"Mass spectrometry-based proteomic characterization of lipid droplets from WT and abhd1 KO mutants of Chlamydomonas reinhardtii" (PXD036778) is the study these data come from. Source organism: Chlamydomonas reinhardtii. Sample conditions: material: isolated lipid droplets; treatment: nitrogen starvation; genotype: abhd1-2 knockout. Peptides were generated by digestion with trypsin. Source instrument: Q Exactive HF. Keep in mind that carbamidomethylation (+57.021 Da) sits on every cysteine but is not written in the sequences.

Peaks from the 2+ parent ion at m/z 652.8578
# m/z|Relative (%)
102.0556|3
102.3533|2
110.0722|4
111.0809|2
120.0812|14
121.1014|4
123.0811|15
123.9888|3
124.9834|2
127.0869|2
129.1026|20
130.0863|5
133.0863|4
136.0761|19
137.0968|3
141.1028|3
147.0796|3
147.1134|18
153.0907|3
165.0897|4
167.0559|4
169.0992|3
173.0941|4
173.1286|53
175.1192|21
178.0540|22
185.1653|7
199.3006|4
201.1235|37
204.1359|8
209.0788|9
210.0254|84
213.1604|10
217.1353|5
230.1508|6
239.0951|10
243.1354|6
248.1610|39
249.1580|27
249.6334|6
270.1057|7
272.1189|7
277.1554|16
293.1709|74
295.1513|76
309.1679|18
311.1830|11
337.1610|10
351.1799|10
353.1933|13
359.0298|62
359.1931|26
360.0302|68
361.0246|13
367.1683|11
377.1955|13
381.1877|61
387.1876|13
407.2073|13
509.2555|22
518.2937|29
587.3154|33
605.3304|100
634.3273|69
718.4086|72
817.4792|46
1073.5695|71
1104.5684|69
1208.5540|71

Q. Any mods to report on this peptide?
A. The answer is no.

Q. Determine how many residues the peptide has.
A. 14 residues in total.

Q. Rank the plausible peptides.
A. SLADTVISGLGSGK
Confidence: 99%

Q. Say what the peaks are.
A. 605.3304 [y7], 718.4086 [y8], 173.1286 [a2], 817.4792 [y9], 201.1235 [b2], 587.3154 [y7-H2O], 518.2937 [y6], 359.1931 [a4], 129.1026 [y1-H2O], 147.1134 [y1], 387.1876 [b4], 204.1359 [y2], 130.0863 [y1-NH3]

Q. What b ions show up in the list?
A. b2 and b4.

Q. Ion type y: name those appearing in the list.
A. y1, y2, y6, y7, y8 and y9.

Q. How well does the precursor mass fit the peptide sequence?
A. The mass error is +2.1 ppm, as the calculated m/z is 652.8564.

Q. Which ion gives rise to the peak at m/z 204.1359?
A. The m/z 204.1359 peak is y2, meaning the last 2 residues (GK), charge 1+.